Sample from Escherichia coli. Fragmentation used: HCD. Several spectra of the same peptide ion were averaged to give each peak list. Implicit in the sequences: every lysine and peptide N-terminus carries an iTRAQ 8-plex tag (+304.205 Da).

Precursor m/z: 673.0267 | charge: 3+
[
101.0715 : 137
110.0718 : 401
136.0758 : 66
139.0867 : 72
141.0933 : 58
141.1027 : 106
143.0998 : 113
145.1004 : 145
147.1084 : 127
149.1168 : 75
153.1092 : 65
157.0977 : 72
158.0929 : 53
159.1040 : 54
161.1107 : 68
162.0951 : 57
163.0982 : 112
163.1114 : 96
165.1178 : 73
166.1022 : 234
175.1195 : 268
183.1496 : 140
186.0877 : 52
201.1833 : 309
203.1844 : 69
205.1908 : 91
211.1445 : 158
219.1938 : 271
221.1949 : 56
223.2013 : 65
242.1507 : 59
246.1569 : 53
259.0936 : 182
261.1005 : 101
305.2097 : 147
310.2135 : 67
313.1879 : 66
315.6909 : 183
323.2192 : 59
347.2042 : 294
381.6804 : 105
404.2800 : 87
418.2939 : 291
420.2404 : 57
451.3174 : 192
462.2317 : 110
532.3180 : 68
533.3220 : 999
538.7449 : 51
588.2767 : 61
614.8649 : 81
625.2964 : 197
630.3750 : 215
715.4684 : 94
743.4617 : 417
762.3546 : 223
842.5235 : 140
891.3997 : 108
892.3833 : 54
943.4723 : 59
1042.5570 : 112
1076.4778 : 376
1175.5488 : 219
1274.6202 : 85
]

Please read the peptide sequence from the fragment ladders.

The precursor sits at m/z 673.0267 with charge 3+, so the neutral mass is 2016.058 Da.

Reading from the C-terminal end, the y series starts at water plus a proton (19.018):
y1 175.1195: +156.1017 = R
y2 246.1569: +71.0374 = A
y3 347.2042: +101.0473 = T
y4 462.2317: +115.0275 = D
y5 625.2964: +163.0647 = Y
y6 762.3546: +137.0582 = H
y7 891.3997: +129.0451 = E
y9 1076.4778: +185.0781 = perhaps A + N, or G + Q (order unknown)
y10 1175.5488: +99.0710 = V
y11 1274.6202: +99.0714 = V
From the end of the y ladder to the whole peptide (MH+): 742.45 = a gap of unknown composition

Reading from the N-terminal end, the b series starts at a proton (1.007):
b1 418.2939: +417.2866 = L/I with the terminal +304.21
b2 533.3220: +115.0281 = D
b3 630.3750: +97.0530 = P
b4 743.4617: +113.0867 = L/I
b5 842.5235: +99.0618 = V

From these steps alone: LDPLVV[185.0781 Da]EHYDTAR. L stands for leucine or isoleucine, which have the same mass.

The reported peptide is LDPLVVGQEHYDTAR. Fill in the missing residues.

GQ accounts for the 185.0781 gap (calc. 185.080).
Whole peptide: calculated 2016.058 Da, measured 2016.058.

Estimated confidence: 99%
Peak annotations: {"101.07": "Q immonium", "110.07": "H immonium", "136.08": "Y immonium", "157.10": "internal VG", "158.09": "y(1)-NH3", "175.12": "y(1)", "183.15": "internal PL-CO", "186.09": "internal GQ", "211.14": "internal PL", "246.16": "y(2)", "305.21": "tag ion", "310.21": "internal PLV", "347.20": "y(3)", "381.68": "y(6)²⁺", "418.29": "b(1)", "462.23": "y(4)", "533.32": "b(2)", "538.74": "y(9)²⁺", "588.28": "y(10)²⁺", "625.30": "y(5)", "630.38": "b(3)", "715.47": "a(4)", "743.46": "b(4)", "762.35": "y(6)", "842.52": "b(5)", "891.40": "y(7)", "1076.48": "y(9)", "1175.55": "y(10)", "1274.62": "y(11)"}